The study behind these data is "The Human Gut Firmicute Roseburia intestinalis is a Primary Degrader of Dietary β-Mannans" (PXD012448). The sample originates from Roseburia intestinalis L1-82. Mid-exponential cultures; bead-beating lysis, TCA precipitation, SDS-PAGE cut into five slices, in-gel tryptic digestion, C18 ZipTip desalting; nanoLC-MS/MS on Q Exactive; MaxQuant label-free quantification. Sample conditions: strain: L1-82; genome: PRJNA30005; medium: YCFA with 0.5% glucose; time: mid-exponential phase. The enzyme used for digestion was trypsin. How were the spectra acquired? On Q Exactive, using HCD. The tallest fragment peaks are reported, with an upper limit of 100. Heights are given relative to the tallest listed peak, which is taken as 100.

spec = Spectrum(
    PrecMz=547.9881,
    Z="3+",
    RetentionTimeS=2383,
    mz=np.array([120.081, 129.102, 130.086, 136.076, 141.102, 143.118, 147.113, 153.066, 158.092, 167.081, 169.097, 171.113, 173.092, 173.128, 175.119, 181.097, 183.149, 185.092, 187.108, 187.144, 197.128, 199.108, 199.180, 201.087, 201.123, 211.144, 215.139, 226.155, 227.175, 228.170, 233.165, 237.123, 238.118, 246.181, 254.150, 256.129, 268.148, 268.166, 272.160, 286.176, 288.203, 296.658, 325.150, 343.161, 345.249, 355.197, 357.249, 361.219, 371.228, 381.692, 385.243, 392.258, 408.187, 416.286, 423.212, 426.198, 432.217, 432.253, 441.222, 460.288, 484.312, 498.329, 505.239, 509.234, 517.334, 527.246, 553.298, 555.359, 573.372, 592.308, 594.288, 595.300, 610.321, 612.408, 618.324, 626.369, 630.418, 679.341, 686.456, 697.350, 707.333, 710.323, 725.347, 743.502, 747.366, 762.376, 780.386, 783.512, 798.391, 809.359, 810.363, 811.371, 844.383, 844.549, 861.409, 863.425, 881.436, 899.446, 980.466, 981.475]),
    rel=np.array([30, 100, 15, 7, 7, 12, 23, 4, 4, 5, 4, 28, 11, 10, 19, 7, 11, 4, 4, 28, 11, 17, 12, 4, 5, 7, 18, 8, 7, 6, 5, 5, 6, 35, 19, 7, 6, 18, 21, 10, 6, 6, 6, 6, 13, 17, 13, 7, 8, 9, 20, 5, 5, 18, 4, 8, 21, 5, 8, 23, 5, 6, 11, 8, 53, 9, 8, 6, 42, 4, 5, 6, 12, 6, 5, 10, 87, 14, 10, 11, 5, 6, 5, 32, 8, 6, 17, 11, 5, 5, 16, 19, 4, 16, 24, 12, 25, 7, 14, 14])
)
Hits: {"(cam)-VPTPTGSTTILTAVVK": "65%"}
Labelled peaks:
147.113 → y1
246.181 → y2
345.249 → y3
173.128 → y3++
416.286 → y4
517.334 → y5
630.418 → y6
743.502 → y7
844.549 → y8
254.150 → b2
355.197 → b3
553.298 → b5
610.321 → b6
697.350 → b7
798.391 → b8
899.446 → b9
130.086 → y1-NH3
228.170 → y2-H2O
612.408 → y6-H2O
592.308 → b6-H2O
679.341 → b7-H2O
780.386 → b8-H2O
881.436 → b9-H2O
129.102 → a1
226.155 → a2
143.118 → int AV-CO
171.113 → int AV
173.092 → int TA
181.097 → int PT-H2O
187.144 → int TI-CO
197.128 → int TI-H2O
199.108 → int PT
199.180 → int IL-CO
215.139 → int TI
227.175 → int IL
238.118 → int PTG-H2O
256.129 → int PTG
268.166 → int LTA-H2O
272.160 → int TAV
286.176 → int LTA
343.161 → int PTGS
371.228 → int TAVV
385.243 → int LTAV